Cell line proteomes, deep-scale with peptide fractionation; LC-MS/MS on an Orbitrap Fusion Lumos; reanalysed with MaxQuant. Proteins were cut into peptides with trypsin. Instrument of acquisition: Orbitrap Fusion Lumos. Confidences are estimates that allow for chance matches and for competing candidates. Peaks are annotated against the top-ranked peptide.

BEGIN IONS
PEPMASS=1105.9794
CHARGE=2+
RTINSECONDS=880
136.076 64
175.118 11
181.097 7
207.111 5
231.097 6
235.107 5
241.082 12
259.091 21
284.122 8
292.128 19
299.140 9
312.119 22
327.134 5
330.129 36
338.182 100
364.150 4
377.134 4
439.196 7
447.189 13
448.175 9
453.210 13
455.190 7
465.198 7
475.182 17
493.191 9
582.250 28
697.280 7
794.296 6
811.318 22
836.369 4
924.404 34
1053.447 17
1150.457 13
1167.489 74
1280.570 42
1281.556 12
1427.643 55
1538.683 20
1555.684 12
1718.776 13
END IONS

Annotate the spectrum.
136.076 Y immonium; 175.118 y1; 207.111 internal-AY-CO; 231.097 a2; 235.107 internal-AY; 241.082 b2-H2O; 259.091 b2; 292.128 internal-YQ; 299.140 internal-YY-CO; 312.119 b3-H2O; 327.134 internal-YY; 330.129 b3; 338.182 y2; 364.150 internal-EAY; 439.196 internal-YQF; 453.210 y3; 455.190 internal-YYQ; 465.198 a4; 475.182 b4-H2O; 493.191 b4; 582.250 y4; 697.280 y5; 794.296 y6-NH3; 811.318 y6; 924.404 y7; 1053.447 y8; 1150.457 y9-NH3; 1167.489 y9; 1280.570 y10; 1427.643 y11; 1538.683 y12-NH3; 1555.684 y12; 1718.776 y13

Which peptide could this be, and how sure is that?
* EEAYYQFINELNDEDYR 0.99

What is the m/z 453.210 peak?
m/z 453.210 is due to y3, that is, the last 3 residues (DYR), charge 1+.

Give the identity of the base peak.
What appears at m/z 338.182 is y2, namely the last 2 residues (YR), charge 1+.

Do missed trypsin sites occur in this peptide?
It has none.